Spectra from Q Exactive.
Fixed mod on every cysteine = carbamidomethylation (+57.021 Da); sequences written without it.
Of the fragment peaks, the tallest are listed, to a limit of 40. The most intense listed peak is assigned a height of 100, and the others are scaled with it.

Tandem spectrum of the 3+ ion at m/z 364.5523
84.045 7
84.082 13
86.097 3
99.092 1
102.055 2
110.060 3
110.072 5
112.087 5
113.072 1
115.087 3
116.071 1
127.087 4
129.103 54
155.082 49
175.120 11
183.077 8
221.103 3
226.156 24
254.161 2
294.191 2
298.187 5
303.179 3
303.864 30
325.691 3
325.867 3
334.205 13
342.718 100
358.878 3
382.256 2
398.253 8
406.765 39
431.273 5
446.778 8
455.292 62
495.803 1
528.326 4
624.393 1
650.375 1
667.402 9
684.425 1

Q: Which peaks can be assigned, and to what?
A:
m/z 175.120: y_1+
m/z 303.179: y_2+
m/z 431.273: y_3+
m/z 294.191: y_4++
m/z 684.425: y_5+
m/z 342.718: y_5++
m/z 406.765: y_6++
m/z 455.292: y_7++
m/z 303.864: y_7+++
m/z 183.077: b_2+
m/z 667.402: y_5-NH3+
m/z 334.205: y_5-NH3++
m/z 398.253: y_6-NH3++
m/z 446.778: y_7-NH3++
m/z 84.045: a_1+
m/z 155.082: a_2+
m/z 358.878: p-NH3+++
m/z 226.156: int(PK)
m/z 254.161: int(PR)
m/z 382.256: int(KPR)
m/z 84.082: Imm-K-NH3
m/z 112.087: Imm-R-NH3

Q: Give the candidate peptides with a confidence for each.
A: [Gln->pyro-Glu]-QAPKPRKQR - 0.99